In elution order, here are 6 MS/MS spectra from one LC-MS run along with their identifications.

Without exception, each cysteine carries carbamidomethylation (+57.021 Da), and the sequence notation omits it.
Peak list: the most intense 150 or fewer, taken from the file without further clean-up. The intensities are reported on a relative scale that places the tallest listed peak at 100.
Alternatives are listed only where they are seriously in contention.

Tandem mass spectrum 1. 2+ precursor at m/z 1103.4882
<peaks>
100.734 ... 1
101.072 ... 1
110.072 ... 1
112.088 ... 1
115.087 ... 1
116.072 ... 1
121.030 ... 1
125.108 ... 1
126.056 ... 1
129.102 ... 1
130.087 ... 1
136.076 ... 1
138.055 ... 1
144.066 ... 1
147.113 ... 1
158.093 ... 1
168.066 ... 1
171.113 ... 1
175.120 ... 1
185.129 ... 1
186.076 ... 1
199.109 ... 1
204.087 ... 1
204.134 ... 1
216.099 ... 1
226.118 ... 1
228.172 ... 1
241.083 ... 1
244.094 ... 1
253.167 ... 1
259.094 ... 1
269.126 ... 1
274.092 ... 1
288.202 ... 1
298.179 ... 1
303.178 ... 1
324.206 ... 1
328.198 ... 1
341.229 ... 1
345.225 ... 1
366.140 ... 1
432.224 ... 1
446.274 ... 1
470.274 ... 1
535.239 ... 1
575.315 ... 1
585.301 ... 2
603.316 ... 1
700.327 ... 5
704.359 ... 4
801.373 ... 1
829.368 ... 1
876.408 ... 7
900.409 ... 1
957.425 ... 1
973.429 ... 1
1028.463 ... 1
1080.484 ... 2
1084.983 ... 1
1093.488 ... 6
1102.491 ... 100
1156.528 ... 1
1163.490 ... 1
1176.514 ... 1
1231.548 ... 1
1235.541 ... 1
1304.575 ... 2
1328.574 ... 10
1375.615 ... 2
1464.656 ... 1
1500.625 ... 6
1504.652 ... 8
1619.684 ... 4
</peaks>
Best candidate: ALREDDEAGAAGGDGDEETGLR picked at isotope +2 (99%)
Calculated monoisotopic mass: 2202.9625 Da
Marked peaks: 175.120 (y1), 288.202 (y2), 345.225 (y3), 446.274 (y4), 575.315 (y5), 704.359 (y6), 876.408 (y8), 1176.514 (y12), 1304.575 (y14), 1375.615 (y15), 1504.652 (y16), 1619.684 (y17), 185.129 (b2), 341.229 (b3), 470.274 (b4), 585.301 (b5), 700.327 (b6), 829.368 (b7), 900.409 (b8), 957.425 (b9), 1028.463 (b10), 1156.528 (b12), 1328.574 (b14), 1500.625 (b16), 158.093 (y1-NH3), 328.198 (y3-NH3), 801.373 (y7-H2O), 973.429 (y9-H2O), 324.206 (b3-NH3), 1093.488 (precursor-H2O²⁺), 1102.491 (precursor²⁺), 171.113 (internal-GL), 241.083 (internal-EE-H2O), 259.094 (internal-EE), 112.088 (R-NH3 immonium)

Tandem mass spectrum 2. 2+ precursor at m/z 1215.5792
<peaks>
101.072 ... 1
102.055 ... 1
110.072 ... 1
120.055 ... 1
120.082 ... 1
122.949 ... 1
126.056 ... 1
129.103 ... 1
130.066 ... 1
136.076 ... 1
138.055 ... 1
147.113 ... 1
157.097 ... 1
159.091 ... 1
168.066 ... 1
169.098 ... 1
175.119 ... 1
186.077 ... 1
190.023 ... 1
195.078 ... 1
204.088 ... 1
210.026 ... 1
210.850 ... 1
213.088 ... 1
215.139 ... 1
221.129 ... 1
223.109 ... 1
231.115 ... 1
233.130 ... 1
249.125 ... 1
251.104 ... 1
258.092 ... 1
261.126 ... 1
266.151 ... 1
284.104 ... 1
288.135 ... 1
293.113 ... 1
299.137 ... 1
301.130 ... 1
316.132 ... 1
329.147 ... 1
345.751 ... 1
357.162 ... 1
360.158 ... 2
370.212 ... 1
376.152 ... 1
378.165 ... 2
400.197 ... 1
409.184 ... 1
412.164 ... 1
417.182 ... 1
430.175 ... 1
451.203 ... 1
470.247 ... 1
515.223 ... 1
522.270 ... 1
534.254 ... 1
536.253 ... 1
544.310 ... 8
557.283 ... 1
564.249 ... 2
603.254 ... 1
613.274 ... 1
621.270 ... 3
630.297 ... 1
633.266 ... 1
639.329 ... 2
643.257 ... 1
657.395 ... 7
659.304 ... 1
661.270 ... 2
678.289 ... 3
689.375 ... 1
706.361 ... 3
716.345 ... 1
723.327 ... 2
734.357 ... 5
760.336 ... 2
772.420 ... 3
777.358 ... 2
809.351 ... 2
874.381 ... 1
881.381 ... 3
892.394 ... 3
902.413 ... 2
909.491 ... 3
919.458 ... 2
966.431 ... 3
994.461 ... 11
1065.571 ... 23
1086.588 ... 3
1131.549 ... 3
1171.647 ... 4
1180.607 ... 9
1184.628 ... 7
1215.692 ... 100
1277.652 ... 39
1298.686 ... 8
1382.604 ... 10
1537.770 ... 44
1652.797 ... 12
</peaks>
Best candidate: FTEWNVDPYPN(deam)GVHDLPSNVK picked at isotope +1 (90%)
Calculated monoisotopic mass: 2428.1335 Da
Marked peaks: 147.113 (y1), 544.310 (y5), 657.395 (y6), 772.420 (y7), 1065.571 (y10), 1180.607 (y11), 1277.652 (y12), 639.329 (y12²⁺), 1537.770 (y14), 1652.797 (y15), 249.125 (b2), 378.165 (b3), 564.249 (b4), 678.289 (b5), 777.358 (b6), 892.394 (b7), 129.103 (y1-H2O), 231.115 (b2-H2O), 360.158 (b3-H2O), 661.270 (b5-NH3), 760.336 (b6-NH3), 874.381 (b7-H2O), 221.129 (a2), 536.253 (a4), 157.097 (internal-GV), 213.088 (internal-DP), 233.130 (internal-PY-CO), 261.126 (internal-PY), 288.135 (internal-EW-CO), 299.137 (internal-PSN), 301.130 (internal-WN), 316.132 (internal-EW), 329.147 (internal-NVD), 376.152 (internal-DPY), 400.197 (internal-WNV), 409.184 (internal-N(deam)GVH), 412.164 (internal-EWN-H2O), 430.175 (internal-EWN), 515.223 (internal-WNVD), 102.055 (E immonium), 110.072 (H immonium), 120.082 (F immonium), 136.076 (Y immonium), 159.091 (W immonium)

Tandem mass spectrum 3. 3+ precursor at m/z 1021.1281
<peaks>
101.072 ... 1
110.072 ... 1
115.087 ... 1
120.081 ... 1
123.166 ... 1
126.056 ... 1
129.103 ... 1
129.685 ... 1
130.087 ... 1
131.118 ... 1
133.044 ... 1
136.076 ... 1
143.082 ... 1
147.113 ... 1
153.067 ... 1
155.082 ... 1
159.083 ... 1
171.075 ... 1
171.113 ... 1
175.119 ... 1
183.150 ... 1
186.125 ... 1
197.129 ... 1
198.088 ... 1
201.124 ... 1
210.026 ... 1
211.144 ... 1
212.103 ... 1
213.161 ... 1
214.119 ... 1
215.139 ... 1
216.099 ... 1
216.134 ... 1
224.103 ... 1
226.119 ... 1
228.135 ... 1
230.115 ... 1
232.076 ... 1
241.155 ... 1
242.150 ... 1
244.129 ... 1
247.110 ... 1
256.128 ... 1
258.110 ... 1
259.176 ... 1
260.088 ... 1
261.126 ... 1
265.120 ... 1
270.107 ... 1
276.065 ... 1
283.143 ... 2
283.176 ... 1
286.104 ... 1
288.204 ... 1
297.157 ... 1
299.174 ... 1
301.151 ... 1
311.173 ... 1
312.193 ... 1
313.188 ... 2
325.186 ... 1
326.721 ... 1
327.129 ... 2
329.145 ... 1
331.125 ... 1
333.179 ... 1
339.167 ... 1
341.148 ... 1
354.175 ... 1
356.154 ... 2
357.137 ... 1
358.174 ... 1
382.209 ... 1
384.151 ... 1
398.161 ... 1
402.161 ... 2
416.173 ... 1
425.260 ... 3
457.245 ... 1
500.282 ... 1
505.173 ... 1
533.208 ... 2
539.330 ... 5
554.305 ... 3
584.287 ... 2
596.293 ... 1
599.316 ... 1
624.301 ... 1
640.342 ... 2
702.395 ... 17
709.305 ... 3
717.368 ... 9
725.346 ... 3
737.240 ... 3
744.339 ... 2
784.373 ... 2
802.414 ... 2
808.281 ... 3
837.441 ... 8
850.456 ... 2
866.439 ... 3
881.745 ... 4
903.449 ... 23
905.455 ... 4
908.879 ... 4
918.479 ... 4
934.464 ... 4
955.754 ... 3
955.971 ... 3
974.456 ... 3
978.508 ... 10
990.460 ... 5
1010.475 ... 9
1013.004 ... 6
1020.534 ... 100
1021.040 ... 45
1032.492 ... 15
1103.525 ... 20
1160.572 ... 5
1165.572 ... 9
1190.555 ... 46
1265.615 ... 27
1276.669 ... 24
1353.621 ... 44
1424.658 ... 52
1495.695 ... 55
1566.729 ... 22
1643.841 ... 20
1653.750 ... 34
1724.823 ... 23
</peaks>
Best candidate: AAVQSAACDSTSADASAAAYSAEWYEHLR picked at isotope +2 (99%)
Calculated monoisotopic mass: 3058.3363 Da
Marked peaks: 175.119 (y1), 288.204 (y2), 425.260 (y3), 554.305 (y4), 717.368 (y5), 903.449 (y6), 1032.492 (y7), 1103.525 (y8), 1190.555 (y9), 1353.621 (y10), 1424.658 (y11), 1495.695 (y12), 1566.729 (y13), 1653.750 (y14), 1724.823 (y15), 143.082 (b2), 242.150 (b3), 457.245 (b5), 599.316 (b7), 990.460 (y18-H2O²⁺), 115.087 (a2), 171.113 (internal-AV), 198.088 (internal-QS-H2O), 212.103 (internal-SAA-H2O), 214.119 (internal-AAA), 216.099 (internal-QS), 228.135 (internal-VQ), 230.115 (internal-SAA), 232.076 (internal-AC), 258.110 (internal-ADA), 276.065 (internal-CD), 299.174 (internal-AVQ), 301.151 (internal-ASAA), 358.174 (internal-QSAA), 101.072 (Q immonium), 110.072 (H immonium), 133.044 (C(cam) immonium), 136.076 (Y immonium)

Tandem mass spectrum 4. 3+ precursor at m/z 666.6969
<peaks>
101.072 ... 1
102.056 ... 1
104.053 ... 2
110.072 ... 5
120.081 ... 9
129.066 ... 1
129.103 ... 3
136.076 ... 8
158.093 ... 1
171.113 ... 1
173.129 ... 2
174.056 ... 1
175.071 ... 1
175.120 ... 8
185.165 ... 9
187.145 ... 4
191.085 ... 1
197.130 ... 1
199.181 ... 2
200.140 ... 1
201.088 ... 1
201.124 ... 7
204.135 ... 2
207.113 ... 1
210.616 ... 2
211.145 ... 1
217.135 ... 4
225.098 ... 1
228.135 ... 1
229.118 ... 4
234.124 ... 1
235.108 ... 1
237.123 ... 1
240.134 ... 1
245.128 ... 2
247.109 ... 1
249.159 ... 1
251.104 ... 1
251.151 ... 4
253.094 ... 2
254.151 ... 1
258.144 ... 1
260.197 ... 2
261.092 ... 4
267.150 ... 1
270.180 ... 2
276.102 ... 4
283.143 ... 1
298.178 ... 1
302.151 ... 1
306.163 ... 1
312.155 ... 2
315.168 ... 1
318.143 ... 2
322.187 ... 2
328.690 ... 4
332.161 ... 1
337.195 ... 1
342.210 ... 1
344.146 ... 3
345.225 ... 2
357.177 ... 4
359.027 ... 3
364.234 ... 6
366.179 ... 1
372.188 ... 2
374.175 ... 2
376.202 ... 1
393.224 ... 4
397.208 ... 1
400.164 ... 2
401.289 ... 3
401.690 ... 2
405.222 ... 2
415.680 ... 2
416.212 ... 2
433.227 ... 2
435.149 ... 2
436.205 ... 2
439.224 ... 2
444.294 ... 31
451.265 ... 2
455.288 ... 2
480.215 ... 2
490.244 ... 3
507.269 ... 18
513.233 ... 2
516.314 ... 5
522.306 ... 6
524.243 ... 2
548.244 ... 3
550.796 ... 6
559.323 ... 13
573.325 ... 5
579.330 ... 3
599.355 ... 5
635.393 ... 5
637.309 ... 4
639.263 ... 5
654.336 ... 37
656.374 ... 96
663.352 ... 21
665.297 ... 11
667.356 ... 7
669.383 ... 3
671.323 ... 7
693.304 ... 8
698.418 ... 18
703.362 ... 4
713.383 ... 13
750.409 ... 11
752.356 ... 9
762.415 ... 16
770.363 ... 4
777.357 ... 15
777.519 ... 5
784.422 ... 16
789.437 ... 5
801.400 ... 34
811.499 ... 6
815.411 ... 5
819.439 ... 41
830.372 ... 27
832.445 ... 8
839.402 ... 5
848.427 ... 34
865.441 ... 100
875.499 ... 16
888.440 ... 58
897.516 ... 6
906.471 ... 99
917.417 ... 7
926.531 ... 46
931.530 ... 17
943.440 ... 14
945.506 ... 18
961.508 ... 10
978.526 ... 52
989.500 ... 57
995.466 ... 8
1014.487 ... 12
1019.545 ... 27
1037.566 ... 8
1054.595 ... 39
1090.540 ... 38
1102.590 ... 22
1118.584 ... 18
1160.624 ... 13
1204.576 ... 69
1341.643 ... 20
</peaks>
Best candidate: ILHSALDDLLSYPDVGLR picked at isotope +1 (99%)
Calculated monoisotopic mass: 1996.0629 Da
Marked peaks: 175.120 (y1), 345.225 (y3), 444.294 (y4), 559.323 (y5), 656.374 (y6), 328.690 (y6²⁺), 819.439 (y7), 906.471 (y8), 1019.545 (y9), 364.234 (b3), 451.265 (b4), 522.306 (b5), 635.393 (b6), 750.409 (b7), 865.441 (b8), 433.227 (b8²⁺), 978.526 (b9), 158.093 (y1-NH3), 217.135 (b4-H2O²⁺), 1160.624 (b11-H2O), 199.181 (a2), 270.180 (internal-VGL), 312.155 (internal-PDV), 344.146 (internal-LDD), 110.072 (H immonium), 136.076 (Y immonium)

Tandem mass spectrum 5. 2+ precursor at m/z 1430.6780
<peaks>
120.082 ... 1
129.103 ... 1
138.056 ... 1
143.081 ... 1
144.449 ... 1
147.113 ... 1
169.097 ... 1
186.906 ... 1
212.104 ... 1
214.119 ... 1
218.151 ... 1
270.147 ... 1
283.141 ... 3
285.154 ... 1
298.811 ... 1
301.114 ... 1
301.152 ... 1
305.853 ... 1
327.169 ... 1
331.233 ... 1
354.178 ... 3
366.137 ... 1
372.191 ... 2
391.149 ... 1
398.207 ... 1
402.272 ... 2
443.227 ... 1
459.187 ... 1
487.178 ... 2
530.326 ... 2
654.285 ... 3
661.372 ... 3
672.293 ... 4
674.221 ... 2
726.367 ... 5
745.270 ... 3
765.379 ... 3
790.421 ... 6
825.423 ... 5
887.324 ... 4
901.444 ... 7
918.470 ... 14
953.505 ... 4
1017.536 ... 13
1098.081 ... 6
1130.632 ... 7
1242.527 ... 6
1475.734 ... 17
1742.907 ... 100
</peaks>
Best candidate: AAASAAGGDADEEPGLSEELVQEMQALAK picked at isotope +2 (90%)
Calculated monoisotopic mass: 2857.3287 Da
Marked peaks: 147.113 (y1), 218.151 (y2), 331.233 (y3), 402.272 (y4), 530.326 (y5), 661.372 (y6), 790.421 (y7), 918.470 (y8), 1017.536 (y9), 1130.632 (y10), 1475.734 (y13), 1742.907 (y16), 143.081 (b2), 214.119 (b3), 301.152 (b4), 372.191 (b5), 443.227 (b6), 672.293 (b9), 129.103 (y1-H2O), 901.444 (y8-NH3), 283.141 (b4-H2O), 354.178 (b5-H2O), 654.285 (b9-H2O), 301.114 (internal-AGGD)

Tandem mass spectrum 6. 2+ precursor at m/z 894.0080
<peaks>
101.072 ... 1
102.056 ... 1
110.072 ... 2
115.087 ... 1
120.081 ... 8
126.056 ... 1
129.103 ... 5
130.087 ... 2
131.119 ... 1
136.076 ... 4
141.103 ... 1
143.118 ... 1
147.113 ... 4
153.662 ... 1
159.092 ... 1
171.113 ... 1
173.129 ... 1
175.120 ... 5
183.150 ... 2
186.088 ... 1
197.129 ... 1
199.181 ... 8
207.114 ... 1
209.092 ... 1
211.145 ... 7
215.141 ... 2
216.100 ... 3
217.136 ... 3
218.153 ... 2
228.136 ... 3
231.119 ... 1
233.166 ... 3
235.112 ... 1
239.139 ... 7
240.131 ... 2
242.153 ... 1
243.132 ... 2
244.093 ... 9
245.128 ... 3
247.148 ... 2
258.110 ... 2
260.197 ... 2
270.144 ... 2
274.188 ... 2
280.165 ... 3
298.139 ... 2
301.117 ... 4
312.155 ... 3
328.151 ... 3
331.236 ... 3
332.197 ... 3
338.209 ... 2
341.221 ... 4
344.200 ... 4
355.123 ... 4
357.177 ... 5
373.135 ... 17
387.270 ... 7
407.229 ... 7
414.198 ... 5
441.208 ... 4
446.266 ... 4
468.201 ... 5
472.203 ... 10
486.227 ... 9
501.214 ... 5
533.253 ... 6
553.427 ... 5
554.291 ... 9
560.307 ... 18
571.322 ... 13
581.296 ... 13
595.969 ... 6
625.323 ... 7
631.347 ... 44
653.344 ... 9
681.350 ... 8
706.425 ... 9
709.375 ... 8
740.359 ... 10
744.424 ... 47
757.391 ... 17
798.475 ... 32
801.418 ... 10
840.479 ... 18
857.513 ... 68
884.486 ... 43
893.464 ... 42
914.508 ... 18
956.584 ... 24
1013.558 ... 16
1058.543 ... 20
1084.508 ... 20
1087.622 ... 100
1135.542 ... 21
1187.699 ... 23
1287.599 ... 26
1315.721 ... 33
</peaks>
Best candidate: LINEEVMVLLANDALK picked at isotope +2 (90%)
Calculated monoisotopic mass: 1783.9754 Da
Marked peaks: 147.113 (y1), 260.197 (y2), 331.236 (y3), 446.266 (y4), 560.307 (y5), 631.347 (y6), 744.424 (y7), 857.513 (y8), 956.584 (y9), 1087.622 (y10), 1315.721 (y12), 341.221 (b3), 129.103 (y1-H2O), 130.087 (y1-NH3), 840.479 (y8-NH3), 581.296 (b5-H2O), 681.350 (b6-NH3), 199.181 (a2), 884.486 (precursor-NH3²⁺), 186.088 (internal-AN), 216.100 (internal-NE-CO), 228.136 (internal-IN), 231.119 (internal-VM), 244.093 (internal-NE), 301.117 (internal-AND), 344.200 (internal-MVL), 357.177 (internal-INE), 373.135 (internal-NEE), 414.198 (internal-LAND), 472.203 (internal-NEEV), 102.056 (E immonium)

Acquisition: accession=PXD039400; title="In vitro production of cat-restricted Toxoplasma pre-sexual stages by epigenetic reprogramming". The study covers Homo sapiens and Toxoplasma gondii RH. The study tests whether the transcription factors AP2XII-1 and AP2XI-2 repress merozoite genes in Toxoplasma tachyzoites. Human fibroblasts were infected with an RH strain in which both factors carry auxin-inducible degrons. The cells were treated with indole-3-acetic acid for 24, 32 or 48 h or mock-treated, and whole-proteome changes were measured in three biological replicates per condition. The sample: strain: RH AP2XII-1 mAID / AP2XI-2 mAID; material: infected human foreskin fibroblast cells; genotype: AP2XII-1 and AP2XI-2 conditional double knockdown (auxin-inducible degron); treatment: indole-3-acetic acid (AP2 depletion); time: 48 h; medium: DMEM with 10% fetal bovine serum. The digesting enzyme was trypsin. The experiment used Q Exactive HF as its mass spectrometer.